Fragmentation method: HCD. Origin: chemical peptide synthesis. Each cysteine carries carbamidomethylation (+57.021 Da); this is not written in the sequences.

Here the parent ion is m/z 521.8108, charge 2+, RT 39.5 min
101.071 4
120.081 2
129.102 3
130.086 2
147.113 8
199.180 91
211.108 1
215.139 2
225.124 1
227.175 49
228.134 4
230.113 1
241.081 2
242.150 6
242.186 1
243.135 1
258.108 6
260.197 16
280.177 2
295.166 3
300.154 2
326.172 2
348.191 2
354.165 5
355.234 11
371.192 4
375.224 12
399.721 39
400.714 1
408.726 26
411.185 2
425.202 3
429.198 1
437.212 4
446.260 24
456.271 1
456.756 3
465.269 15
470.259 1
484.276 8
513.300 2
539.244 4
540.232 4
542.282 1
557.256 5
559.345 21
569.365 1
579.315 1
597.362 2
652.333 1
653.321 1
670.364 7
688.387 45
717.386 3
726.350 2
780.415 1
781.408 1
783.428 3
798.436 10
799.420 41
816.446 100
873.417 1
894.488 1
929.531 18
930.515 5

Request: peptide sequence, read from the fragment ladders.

The neutral mass is 1041.607 Da for the 2+ precursor at m/z 521.8108.

Beginning at water plus a proton (19.018), read the y ions from the C-terminus:
y1 147.113: +128.095 = K
y2 260.197: +113.084 = L/I
y3 375.224: +115.027 = D
y4 446.260: +71.036 = A
y5 559.345: +113.085 = L/I
y6 688.387: +129.042 = E
y7 816.446: +128.059 = Q
y8 929.531: +113.085 = L/I
Delta (MH+ - last y): 113.08 = L/I

Reading the b ions from the N-terminus, with a proton (1.007) as the start:
b2 227.175: +226.168 = a gap consistent with L/I + L/I
b3 355.234: +128.059 = Q
b4 484.276: +129.042 = E
b5 597.362: +113.086 = L/I
b? 783.428: +186.066 = maybe W, or A + D, or E + G; order not shown
The gap from the last b ion to the whole peptide (MH+, less water) is 241.18, which corresponds to maybe K + L/I; order not shown

Answer: the peptide is LLQEIADLK, with calculated mass 1041.607 Da. The steps do not tell L from I, so the letters chosen there are not shown by the ladders.

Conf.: near certain, 99%
What each peak is:
* 101.071 = imm(Q)
* 129.102 = y1-H2O+
* 130.086 = y1-NH3+
* 147.113 = y1+
* 199.180 = a2+
* 215.139 = EI-CO internal
* 225.124 = EI-H2O internal
* 227.175 = b2+
* 230.113 = QE-CO internal
* 242.150 = LQ internal
* 242.186 = y2-H2O+
* 243.135 = EI internal
* 258.108 = QE internal
* 260.197 = y2+
* 280.177 = y5++
* 300.154 = IAD internal
* 355.234 = b3+
* 371.192 = LQE internal
* 375.224 = y3+
* 399.721 = y7-H2O++
* 408.726 = y7++
* 429.198 = EIAD internal
* 446.260 = y4+
* 456.756 = y8-NH3++
* 465.269 = y8++
* 484.276 = b4+
* 513.300 = precursor-NH3++
* 559.345 = y5+
* 569.365 = a5+
* 597.362 = b5+
* 688.387 = y6+
* 783.428 = b7+
* 798.436 = y7-H2O+
* 799.420 = y7-NH3+
* 816.446 = y7+
* 929.531 = y8+